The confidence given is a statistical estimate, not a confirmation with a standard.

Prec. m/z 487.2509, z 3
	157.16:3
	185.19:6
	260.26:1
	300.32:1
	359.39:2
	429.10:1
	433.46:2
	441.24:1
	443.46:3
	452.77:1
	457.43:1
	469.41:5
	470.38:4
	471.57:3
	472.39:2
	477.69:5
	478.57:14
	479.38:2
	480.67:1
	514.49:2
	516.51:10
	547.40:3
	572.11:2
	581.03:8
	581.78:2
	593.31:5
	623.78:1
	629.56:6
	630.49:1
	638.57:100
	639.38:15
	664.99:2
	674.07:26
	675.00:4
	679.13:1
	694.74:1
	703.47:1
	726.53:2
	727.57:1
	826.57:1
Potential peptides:
1. LADEAEKGVNTAGGK, 0.99
Modifications: none
Precursor mass error: -0.4 ppm
Bond coverage: 5 of 14
Precursor neutral mass: 1458.731 Da
Stretches of unproven order: A5-V9, N10-K15
Fragment ions:
y6: 547.40
y11++: 516.51
y12++: 581.03
y13++: 638.57
y14++: 674.07
b2: 185.19
y14-H2O++: 664.99
a2: 157.16

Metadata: Species listed for the study: Bathymodiolus thermophilus and Bathymodiolus azoricus. enzyme=trypsin. Fragments were measured at unit resolution, so match them within 0.5 m/z.